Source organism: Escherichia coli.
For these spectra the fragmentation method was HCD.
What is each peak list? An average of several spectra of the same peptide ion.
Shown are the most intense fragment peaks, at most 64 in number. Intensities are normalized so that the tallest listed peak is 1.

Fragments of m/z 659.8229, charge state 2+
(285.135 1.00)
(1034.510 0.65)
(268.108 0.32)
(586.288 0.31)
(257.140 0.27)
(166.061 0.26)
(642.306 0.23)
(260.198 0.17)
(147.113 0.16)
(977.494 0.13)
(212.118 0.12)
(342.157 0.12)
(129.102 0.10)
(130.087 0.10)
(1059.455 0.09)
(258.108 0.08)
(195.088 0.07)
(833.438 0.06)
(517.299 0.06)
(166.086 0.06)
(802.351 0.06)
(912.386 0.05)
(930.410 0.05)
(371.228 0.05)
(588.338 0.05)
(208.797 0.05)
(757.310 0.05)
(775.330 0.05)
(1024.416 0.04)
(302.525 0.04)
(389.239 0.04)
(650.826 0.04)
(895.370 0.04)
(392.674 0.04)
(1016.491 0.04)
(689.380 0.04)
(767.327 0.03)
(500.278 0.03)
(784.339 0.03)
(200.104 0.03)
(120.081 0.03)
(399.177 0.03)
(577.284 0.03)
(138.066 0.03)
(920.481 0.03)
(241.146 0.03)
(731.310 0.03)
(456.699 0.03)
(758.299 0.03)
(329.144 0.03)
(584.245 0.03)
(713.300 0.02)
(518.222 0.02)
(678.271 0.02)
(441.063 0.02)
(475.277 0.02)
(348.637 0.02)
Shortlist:
1. FHGGSGSTAQEIK (0.99)
Modifications: none; Elemental formula: C56H87N17O20; Calculated mass: 1317.6313 Da; Intensity explained: 73%; From protein: Fructose-bisphosphate aldolase class 2 (fbaA, P0AB71); Position in protein: 264-276
Fragment ions:
y(1) 147.11
y(2) 260.20
y(3) 389.24
y(4) 517.30
y(5) 588.34
y(6) 689.38
y(8) 833.44
y(9) 920.48
y(10) 977.49
y(11) 1034.51
y(12)++ 586.29
b(2) 285.14
b(3) 342.16
b(4) 399.18
b(8) 731.31
b(9) 802.35
b(10) 930.41
b(11) 1059.46
y(1)-H2O 129.10
y(1)-NH3 130.09
y(3)-H2O 371.23
y(4)-NH3 500.28
y(11)-H2O 1016.49
y(12)-H2O++ 577.28
b(8)-H2O 713.30
b(9)-H2O 784.34
b(9)-H2O++ 392.67
b(10)-H2O 912.39
b(10)-H2O++ 456.70
a(2) 257.14
prec-H2O++ 650.83
internal-HG 195.09
internal-AQ 200.10
internal-QE 258.11
internal-AQE 329.14
imm(F) 120.08